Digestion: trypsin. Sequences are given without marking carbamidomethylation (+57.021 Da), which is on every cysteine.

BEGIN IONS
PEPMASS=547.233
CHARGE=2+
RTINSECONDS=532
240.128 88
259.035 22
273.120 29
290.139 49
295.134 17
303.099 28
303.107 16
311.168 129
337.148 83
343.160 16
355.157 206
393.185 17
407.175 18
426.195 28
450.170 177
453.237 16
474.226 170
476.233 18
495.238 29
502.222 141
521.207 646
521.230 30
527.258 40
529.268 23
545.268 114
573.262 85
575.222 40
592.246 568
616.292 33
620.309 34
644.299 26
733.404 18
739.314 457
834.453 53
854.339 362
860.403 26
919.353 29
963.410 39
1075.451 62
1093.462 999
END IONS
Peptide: (pyro)-QKDFAACDR, probability 99%
Calculated monoisotopic mass: 1092.4658 Da; Backbone bonds with an ion: 6 of 8; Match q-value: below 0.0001
Peak annotations: 240.13 [b2] | 273.12 [y2-NH3] | 303.11 [internal AAC] | 337.15 [b3-H2O] | 355.16 [b3] | 450.17 [y3] | 502.22 [b4] | 521.21 [y4] | 545.27 [a5] | 573.26 [b5] | 575.22 [y5-NH3] | 592.25 [y5] | 644.30 [b6] | 739.31 [y6] | 854.34 [y7] | 919.35 [b8] | 1093.46 [prec]